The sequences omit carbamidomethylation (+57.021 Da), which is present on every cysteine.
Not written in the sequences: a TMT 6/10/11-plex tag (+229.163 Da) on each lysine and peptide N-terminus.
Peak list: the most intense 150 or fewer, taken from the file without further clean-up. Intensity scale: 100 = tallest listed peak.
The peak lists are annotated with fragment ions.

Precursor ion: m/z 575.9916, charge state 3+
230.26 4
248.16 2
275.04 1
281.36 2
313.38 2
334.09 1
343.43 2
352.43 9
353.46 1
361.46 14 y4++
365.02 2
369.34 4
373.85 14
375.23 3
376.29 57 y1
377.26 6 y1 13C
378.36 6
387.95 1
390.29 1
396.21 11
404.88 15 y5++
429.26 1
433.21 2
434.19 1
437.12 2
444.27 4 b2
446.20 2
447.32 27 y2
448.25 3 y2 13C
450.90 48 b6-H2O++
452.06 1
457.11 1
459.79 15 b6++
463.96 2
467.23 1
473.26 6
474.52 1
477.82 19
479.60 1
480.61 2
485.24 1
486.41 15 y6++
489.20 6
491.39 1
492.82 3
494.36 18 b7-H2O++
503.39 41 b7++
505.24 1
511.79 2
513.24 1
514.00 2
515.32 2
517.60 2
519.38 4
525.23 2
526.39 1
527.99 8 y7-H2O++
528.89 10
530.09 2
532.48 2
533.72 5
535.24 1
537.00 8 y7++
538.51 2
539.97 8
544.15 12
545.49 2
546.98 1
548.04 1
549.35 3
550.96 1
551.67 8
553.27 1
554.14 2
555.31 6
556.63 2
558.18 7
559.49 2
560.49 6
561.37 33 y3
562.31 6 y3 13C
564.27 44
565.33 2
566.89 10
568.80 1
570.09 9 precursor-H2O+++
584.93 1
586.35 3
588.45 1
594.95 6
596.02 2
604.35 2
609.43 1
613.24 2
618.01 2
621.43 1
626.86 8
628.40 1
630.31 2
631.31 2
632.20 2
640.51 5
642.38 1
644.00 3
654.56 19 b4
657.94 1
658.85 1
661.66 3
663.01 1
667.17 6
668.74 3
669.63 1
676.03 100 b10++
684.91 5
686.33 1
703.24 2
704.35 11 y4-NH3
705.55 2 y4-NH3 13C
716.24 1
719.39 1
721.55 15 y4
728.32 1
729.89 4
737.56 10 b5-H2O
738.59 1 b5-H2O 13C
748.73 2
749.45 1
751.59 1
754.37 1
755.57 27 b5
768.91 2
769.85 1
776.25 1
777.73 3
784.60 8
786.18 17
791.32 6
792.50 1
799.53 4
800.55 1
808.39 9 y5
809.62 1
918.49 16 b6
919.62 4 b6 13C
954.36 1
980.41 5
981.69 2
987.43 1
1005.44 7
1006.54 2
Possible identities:
#1 LTPITYSCNAK - 99%
PTMs: only the fixed ones
Molecular formula: C71[13C]8H130N16[15N]2O22S
Theoretical neutral mass: 1724.9537 Da
Mass error: -0.4 ppm
Matched intensity: 56%
Bond coverage: 8 of 10
Taxon: Saccharomyces cerevisiae
Neutral mass: 1724.953 Da
Order not shown by the fragments: L1-T2, P3-I4

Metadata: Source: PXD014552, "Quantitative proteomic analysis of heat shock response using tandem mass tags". Taxonomy: Saccharomyces cerevisiae. The sample: run type: fraction series; method: TMT 2-plex, multinotch SPS-MS3, Orbitrap Fusion; fraction: super-fraction 1. Expect fragment mass errors of up to 0.5 m/z.